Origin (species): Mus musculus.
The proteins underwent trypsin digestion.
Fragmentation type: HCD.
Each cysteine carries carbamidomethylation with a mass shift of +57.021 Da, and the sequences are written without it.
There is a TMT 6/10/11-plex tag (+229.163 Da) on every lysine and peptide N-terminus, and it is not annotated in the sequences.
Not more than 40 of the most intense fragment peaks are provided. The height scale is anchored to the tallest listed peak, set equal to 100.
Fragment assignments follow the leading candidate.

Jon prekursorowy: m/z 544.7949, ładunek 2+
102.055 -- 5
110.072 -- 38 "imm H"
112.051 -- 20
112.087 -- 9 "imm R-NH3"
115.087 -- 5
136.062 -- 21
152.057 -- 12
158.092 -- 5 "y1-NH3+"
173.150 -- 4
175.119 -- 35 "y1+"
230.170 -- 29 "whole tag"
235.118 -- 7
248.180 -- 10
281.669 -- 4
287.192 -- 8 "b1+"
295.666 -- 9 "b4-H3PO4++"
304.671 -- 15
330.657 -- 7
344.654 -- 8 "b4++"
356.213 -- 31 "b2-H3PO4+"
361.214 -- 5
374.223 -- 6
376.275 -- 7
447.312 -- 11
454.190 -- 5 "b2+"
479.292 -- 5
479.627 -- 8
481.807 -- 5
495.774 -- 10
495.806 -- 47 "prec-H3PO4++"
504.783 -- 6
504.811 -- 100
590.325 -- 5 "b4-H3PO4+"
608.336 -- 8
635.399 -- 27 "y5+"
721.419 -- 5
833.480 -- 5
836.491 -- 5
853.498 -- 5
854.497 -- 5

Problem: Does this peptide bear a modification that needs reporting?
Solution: Yes, the peptide has phosphorylation on S2.

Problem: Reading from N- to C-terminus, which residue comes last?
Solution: Arginine, written R.

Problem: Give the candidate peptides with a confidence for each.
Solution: GS[+79.9663]PHLLR
Estimated probability: 99%